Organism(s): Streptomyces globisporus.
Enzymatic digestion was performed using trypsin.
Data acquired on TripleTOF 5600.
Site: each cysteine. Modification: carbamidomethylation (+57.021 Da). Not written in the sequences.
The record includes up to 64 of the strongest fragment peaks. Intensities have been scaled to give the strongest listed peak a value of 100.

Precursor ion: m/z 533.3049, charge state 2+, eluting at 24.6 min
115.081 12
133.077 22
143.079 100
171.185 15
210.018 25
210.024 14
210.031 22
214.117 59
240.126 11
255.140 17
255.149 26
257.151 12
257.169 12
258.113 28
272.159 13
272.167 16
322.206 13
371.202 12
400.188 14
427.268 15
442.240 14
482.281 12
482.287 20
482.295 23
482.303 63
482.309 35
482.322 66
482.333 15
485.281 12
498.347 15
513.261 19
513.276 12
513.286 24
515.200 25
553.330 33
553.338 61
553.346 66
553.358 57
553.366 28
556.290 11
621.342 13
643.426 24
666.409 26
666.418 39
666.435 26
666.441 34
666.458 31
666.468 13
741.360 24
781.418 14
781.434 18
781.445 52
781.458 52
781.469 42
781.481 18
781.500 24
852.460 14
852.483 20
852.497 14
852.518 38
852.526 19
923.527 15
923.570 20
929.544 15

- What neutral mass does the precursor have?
  The m/z less the proton mass (1.00728), all multiplied by 2, is 1064.595 Da.

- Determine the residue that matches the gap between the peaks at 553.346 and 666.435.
  gap=113.089; residue=leucine or isoleucine (L/I); residue mass=113.084

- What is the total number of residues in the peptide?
  It contains 11 residues.

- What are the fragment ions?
  m/z 272.167: y2
m/z 482.309: y4
m/z 553.346: y5
m/z 666.435: y6
m/z 781.458: y7
m/z 852.497: y8
m/z 923.527: y9
m/z 143.079: b2
m/z 214.117: b3
m/z 400.188: b5
m/z 513.261: b6
m/z 255.149: y2-NH3

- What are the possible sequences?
  * AAAADIAPLPR	very high

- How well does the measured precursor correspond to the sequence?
  The deviation from the calculated m/z of 533.3062 is -2.4 ppm.

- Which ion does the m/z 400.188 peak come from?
  It is b5 at m/z 400.188: the first 5 residues (AAAAD), charge 1+.

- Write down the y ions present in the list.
  y2, y4, y5, y6, y7, y8 and y9.

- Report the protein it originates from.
  Gamma-glutamyl phosphate reductase (proA, A0ABN8V050), residues 22 to 32.